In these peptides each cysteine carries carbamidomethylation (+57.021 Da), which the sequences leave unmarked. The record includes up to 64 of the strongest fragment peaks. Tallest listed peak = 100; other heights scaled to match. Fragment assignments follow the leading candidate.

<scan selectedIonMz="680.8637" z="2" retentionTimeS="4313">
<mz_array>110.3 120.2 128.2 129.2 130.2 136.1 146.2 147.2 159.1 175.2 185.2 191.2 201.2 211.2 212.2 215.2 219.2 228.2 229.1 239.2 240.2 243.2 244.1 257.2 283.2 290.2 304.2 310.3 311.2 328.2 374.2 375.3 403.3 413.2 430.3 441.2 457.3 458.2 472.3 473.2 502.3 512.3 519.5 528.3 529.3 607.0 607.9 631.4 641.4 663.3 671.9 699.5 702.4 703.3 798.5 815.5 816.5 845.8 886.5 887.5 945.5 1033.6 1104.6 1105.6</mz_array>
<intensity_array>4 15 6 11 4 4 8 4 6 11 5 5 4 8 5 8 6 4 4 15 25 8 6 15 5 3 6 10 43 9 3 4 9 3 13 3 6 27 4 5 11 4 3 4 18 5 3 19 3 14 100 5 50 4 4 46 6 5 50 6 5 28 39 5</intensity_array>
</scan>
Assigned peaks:
m/z 671.9: precursor-H2O++
m/z 886.5: y8
m/z 702.4: y6
m/z 815.5: y7
m/z 311.2: b3-NH3
m/z 1104.6: y10
m/z 1033.6: y9
m/z 458.2: b4-NH3
m/z 240.2: b2-NH3
m/z 631.4: y5
m/z 529.3: b5-NH3
m/z 239.2: b2-H2O
m/z 120.2: F immonium
m/z 257.2: b2
m/z 502.3: y4
m/z 175.2: y1
m/z 310.3: b3-H2O
m/z 328.2: b3
m/z 403.3: y3
m/z 457.3: b4-H2O
m/z 887.5: y8 M+1
m/z 304.2: y2
m/z 816.5: y7 M+1
m/z 1105.6: y10 M+1
m/z 528.3: b5-H2O
m/z 703.3: y6 M+1
m/z 798.5: y7-NH3
m/z 641.4: b6-H2O
Candidate: QQAFALAEVVER (99%)
Modifications: none
Molecular formula: C60H97N17O19
Calculated monoisotopic mass: 1359.7147 Da
Bond coverage: 10 of 11
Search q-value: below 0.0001
Order not fixed by the main ion series: none

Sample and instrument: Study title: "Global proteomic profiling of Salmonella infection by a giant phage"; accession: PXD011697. Conditions of this sample: organism: Salmonella enterica serovar Typhimurium; material: cells; medium: M9CA medium with glucose. Digestion protease: trypsin. Measured on Orbitrap Fusion Lumos. Low-resolution MS/MS; allow 0.5 m/z on fragment masses.